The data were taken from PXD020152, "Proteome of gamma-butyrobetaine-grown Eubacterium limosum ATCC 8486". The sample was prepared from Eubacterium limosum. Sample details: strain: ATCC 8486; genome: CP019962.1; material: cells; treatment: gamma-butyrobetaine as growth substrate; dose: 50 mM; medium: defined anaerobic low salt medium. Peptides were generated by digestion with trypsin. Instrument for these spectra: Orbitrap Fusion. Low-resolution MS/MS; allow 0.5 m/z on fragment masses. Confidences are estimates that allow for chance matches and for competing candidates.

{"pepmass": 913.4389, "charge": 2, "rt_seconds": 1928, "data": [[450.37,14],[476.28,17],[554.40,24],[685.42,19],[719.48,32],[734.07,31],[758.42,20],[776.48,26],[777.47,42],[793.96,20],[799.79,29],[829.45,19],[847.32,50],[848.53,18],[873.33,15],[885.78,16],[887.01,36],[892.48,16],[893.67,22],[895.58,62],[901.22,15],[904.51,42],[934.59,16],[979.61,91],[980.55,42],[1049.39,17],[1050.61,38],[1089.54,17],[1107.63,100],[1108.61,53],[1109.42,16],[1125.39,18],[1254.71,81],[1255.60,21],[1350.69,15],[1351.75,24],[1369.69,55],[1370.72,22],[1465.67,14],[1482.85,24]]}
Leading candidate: EVDLDFGASDTSIDTLK
Match probability: 99%
Molecular formula: C78H124N18O32
Calculated monoisotopic mass: 1824.8629 Da
Intensity explained: 77%
Bond coverage: 11 of 16
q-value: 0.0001
Order not shown by the fragments: E1-V2, T11-I13, T15-K17
Fragment ions:
ion	m/z
y4	476.28
y7	777.47
y8	892.48
y9	979.61
y10	1050.61
y11	1107.63
y12	1254.71
y13	1369.69
y13(2+)	685.42
y14	1482.85
y15(2+)	799.79
b6	719.48
b7	776.48
b8	847.32
b9	934.59
b10	1049.39
b13	1350.69
b14	1465.67
y11-18	1089.54
y13-18	1351.75
b7-18	758.42
b8-18	829.45
b5-18 or y11(2+)	554.40
precursor-18(2+)	904.51
y9 M+1	980.55
y11 M+1	1108.61
y12 M+1	1255.60
y13 M+1	1370.72